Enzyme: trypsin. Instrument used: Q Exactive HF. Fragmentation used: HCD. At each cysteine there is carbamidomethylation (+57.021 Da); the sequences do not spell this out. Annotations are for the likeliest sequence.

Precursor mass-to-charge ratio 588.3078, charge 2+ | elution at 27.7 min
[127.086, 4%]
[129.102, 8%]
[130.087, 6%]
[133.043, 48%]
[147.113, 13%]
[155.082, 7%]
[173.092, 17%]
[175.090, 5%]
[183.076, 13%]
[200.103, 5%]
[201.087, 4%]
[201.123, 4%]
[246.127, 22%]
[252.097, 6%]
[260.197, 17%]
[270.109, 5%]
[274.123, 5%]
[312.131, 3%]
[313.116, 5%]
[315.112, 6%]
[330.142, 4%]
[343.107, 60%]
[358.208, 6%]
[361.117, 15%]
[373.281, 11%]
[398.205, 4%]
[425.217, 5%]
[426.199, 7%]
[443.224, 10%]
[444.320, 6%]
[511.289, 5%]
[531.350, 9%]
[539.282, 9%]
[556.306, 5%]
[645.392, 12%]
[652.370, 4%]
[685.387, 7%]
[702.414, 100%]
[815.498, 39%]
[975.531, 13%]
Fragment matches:
m/z 147.113: y1
m/z 260.197: y2
m/z 373.281: y3
m/z 444.320: y4
m/z 531.350: y5
m/z 645.392: y6
m/z 702.414: y7
m/z 815.498: y8
m/z 975.531: y9
m/z 201.087: b2
m/z 361.117: b3
m/z 129.102: y1-H2O
m/z 130.087: y1-NH3
m/z 685.387: y7-NH3
m/z 183.076: b2-H2O
m/z 343.107: b3-H2O
m/z 173.092: a2
m/z 246.127: internal CL-CO
m/z 274.123: internal CL
m/z 330.142: internal GNSA
m/z 133.043: Imm-C(cam)
Proposed sequence: EACLGNSALLK
Certainty: 99%
PTMs: only the fixed ones; Calculated mass: 1174.6016 Da; Precursor error: -0.5 ppm; Share of listed intensity explained: 80%; Backbone bonds with an ion: 9 of 10; Measured neutral mass: 1174.601 Da; Order not shown by the fragments: E1-A2